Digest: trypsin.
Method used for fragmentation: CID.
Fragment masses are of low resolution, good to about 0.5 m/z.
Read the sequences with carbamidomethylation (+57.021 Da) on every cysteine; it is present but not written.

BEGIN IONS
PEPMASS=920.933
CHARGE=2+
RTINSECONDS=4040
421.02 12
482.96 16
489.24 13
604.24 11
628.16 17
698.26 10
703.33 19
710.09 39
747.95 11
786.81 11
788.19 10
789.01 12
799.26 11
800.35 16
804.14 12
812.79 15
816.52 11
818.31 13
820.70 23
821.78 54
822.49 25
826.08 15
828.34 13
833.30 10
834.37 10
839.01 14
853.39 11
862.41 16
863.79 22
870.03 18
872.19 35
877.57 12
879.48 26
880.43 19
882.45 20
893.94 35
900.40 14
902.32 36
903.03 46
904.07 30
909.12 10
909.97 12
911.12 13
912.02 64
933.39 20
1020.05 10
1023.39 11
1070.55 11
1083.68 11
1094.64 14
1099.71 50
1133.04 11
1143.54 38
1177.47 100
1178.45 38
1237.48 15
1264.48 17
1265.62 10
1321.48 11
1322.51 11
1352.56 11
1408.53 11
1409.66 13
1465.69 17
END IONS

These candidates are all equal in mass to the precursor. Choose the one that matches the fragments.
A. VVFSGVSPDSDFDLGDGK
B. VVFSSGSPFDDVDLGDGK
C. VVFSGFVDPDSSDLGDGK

Answer B: VVFSSGSPFDDVDLGDGK.

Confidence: high, 99%
Assignments: y5+ 489.24; y6+ 604.24; y7+ 703.33; y8+ 818.31; y9+ 933.39; y11+ 1177.47; y12+ 1264.48; y13+ 1321.48; y14+ 1408.53; y16++ 821.78; b10+ 1023.39; b12+ 1237.48; b13+ 1352.56; b14+ 1465.69; y8-H2O+ 800.35; precursor-H2O++ 912.02; y11+ 13C 1178.45; y12+ 13C 1265.62; y13+ 13C 1322.51